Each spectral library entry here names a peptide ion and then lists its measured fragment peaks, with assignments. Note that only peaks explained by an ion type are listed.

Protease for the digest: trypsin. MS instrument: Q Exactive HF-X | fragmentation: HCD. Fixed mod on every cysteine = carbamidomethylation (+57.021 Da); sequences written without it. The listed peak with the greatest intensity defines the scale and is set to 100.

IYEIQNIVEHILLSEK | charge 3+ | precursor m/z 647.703
	(101.073 9.2) [imm Q]
	(129.104 9.0) [y1-18]
	(130.088 7.0) [y1-17]
	(136.078 81.2) [imm Y]
	(147.115 12.0) [y1]
	(242.153 11.9) [internal-IQ]
	(243.111 5.7) [internal-QN]
	(249.163 100.0) [a2]
	(258.148 6.6) [y2-18]
	(265.121 6.4) [internal-YE-28]
	(276.161 5.9) [y2]
	(277.158 33.2) [b2]
	(293.116 22.8) [internal-YE]
	(356.197 10.8) [internal-IQN]
	(363.192 18.5) [y3]
	(406.203 15.0) [b3]
	(476.279 14.3) [y4]
	(485.245 3.7) [internal-EIQN]
	(534.317 4.5) [y9^2]
	(534.817 5.4) [y9^2+i]
	(589.361 13.0) [y5]
	(702.448 6.7) [y6]
	(702.898 8.5) [y12-18^2]
	(703.402 30.9) [y12-17^2]
	(711.906 9.5) [y12^2]
	(768.458 21.3) [y13^2]
	(823.971 13.6) [y14-18^2]
	(824.461 12.8) [b14-18^2]
	(832.976 23.6) [y14^2]
	(833.475 26.7) [b14^2]
	(839.505 11.8) [y7]
	(914.516 16.0) [y15^2]
	(968.556 16.9) [y8]
	(1067.626 26.7) [y9]
	(1180.713 5.2) [y10]
	(1294.747 13.2) [y11]
	(1422.836 3.8) [y12]
Chance of being right: 99%

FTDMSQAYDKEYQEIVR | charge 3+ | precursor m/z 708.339
	(101.073 2.6) [imm Q]
	(104.054 3.3) [imm M]
	(120.083 100.0) [imm F]
	(136.077 7.6) [imm Y]
	(175.121 12.3) [y1]
	(216.101 5.8) [internal-SQ]
	(217.084 3.3) [internal-TD]
	(219.082 4.5) [internal-MS]
	(221.131 46.9) [a2]
	(231.116 7.6) [b2-18]
	(244.133 2.9) [internal-DK]
	(247.078 5.0) [internal-DM]
	(249.127 21.2) [b2]
	(274.191 4.0) [y2]
	(287.139 5.7) [internal-SQA]
	(346.144 10.9) [b3-18]
	(364.155 20.2) [b3]
	(387.276 6.0) [y3]
	(516.322 6.1) [y4]
	(532.797 3.2) [y8^2]
	(590.312 3.4) [y9^2]
	(644.382 8.6) [y5]
	(671.844 6.2) [y10^2]
	(762.384 4.4) [y12-18^2]
	(762.880 9.6) [y12-17^2]
	(771.391 6.5) [y12^2]
	(807.446 12.5) [y6]
	(814.910 29.5) [y13^2]
	(880.430 19.9) [y14^2]
	(928.944 3.2) [y15-18^2]
	(929.438 6.8) [y15-17^2]
	(936.492 12.2) [y7]
	(937.945 53.8) [y15^2]
	(979.467 4.6) [y16-18^2]
	(988.472 27.4) [y16^2]
	(1064.583 8.5) [y8]
	(1179.614 9.8) [y9]
	(1342.687 8.9) [y10]
	(1413.716 6.1) [y11]
Chance of being right: 99%

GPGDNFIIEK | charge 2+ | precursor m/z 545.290
	(120.083 29.1) [imm F]
	(127.088 100.0) [a2]
	(129.104 57.4) [y1-18]
	(130.088 32.7) [y1-17]
	(147.115 67.3) [y1]
	(155.084 45.9) [b2]
	(212.106 16.6) [b3]
	(258.148 39.4) [y2-18]
	(270.112 28.3) [internal-PGD]
	(276.159 38.2) [y2]
	(327.135 26.5) [b4]
	(375.209 11.2) [internal-NFI]
	(389.244 47.7) [y3]
	(424.153 10.5) [b5-17]
	(434.171 10.3) [internal-GDNF]
	(502.331 18.3) [y4]
	(516.778 63.0) [y9^2]
	(571.223 12.6) [b6-17]
	(644.312 7.0) [internal-PGDNFI]
	(649.402 15.3) [y5]
	(684.314 8.7) [b7-17]
	(763.445 22.8) [y6]
	(878.472 15.5) [y7]
	(935.495 86.2) [y8]
Chance of being right: 99%

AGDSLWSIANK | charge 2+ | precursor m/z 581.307
	(101.073 10.1) [a2]
	(129.068 22.1) [b2]
	(129.104 28.7) [y1-18]
	(130.088 8.0) [y1-17]
	(147.115 14.2) [y1]
	(159.094 12.1) [imm W]
	(173.131 9.1) [internal-SL-28]
	(175.074 4.0) [internal-DS-28]
	(185.131 4.2) [internal-IA]
	(201.126 10.3) [internal-SL]
	(203.069 8.3) [internal-DS]
	(242.080 4.0) [internal-GDS-18]
	(244.096 25.0) [b3]
	(244.132 6.6) [y2-17]
	(260.090 8.5) [internal-GDS]
	(261.159 22.8) [y2]
	(274.121 3.6) [internal-WS]
	(303.134 5.5) [a4]
	(313.118 16.6) [b4-18]
	(315.169 3.6) [y3-17]
	(331.129 20.2) [b4]
	(332.197 37.9) [y3]
	(416.219 20.1) [a5]
	(426.202 13.8) [b5-18]
	(444.215 12.9) [b5]
	(445.282 16.1) [y4]
	(532.316 58.1) [y5]
	(572.296 3.7) [precursor-18^2]
	(612.283 3.3) [b6-18]
	(630.296 4.9) [b6]
	(700.385 3.6) [y6-18]
	(701.371 5.2) [y6-17]
	(718.398 100.0) [y6]
	(831.486 18.0) [y7]
	(918.516 16.3) [y8]
	(1033.542 8.6) [y9]
	(1090.571 7.7) [y10]
Chance of being right: 99%

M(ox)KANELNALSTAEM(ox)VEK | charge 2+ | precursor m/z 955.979
	(129.104 15.7) [y1-18]
	(147.115 14.6) [y1]
	(212.142 10.3) [b2-64]
	(258.149 12.4) [y2-18]
	(276.141 13.7) [b2]
	(347.179 18.0) [b3]
	(375.227 12.8) [y3]
	(590.268 7.5) [b5]
	(703.353 10.9) [b6]
	(823.398 8.0) [y7]
	(870.429 7.9) [b8-18]
	(888.439 8.6) [b8]
	(910.434 24.0) [y8]
	(923.977 100.0) [precursor-64^2]
	(937.527 7.3) [b9-64]
	(946.972 9.5) [precursor-18^2]
	(947.466 17.9) [precursor-17^2]
	(1001.519 9.7) [b9]
	(1023.518 11.8) [y9]
	(1094.553 10.9) [y10]
	(1208.596 18.4) [y11]
	(1321.686 11.0) [y12]
	(1564.773 7.4) [y14]
	(1635.808 11.0) [y15]
Chance of being right: 99%